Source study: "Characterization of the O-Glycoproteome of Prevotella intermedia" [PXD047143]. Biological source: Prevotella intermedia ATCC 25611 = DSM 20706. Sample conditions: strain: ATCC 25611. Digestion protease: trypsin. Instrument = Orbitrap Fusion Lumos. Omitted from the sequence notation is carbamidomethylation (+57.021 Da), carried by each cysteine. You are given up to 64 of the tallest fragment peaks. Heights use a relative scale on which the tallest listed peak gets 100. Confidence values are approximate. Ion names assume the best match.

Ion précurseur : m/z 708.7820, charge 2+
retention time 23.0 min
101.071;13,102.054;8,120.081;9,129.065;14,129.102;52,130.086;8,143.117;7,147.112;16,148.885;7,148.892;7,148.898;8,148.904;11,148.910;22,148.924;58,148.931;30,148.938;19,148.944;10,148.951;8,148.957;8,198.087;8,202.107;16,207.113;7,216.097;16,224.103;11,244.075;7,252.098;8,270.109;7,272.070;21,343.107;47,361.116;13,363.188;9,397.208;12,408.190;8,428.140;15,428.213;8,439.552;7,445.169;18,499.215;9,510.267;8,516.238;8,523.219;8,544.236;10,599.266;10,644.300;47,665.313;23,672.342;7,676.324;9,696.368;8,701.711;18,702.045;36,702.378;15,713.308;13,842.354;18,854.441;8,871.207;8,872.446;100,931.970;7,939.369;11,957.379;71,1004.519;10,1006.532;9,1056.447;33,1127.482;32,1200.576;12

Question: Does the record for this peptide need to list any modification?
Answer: Modifications to report: none.

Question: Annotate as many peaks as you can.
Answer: 147.112 y1; 397.208 y3; 599.266 y5; 713.308 y6; 842.354 y7; 957.379 y8; 1056.447 y9; 1127.482 y10; 361.116 b3; 129.102 y1-H2O; 130.086 y1-NH3; 939.369 y8-H2O; 272.070 b2-H2O; 343.107 b3-H2O; 102.054 a1

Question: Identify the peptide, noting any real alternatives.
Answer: ECAVDENSDSYK
P(correct): 99%
Not ruled out: n/a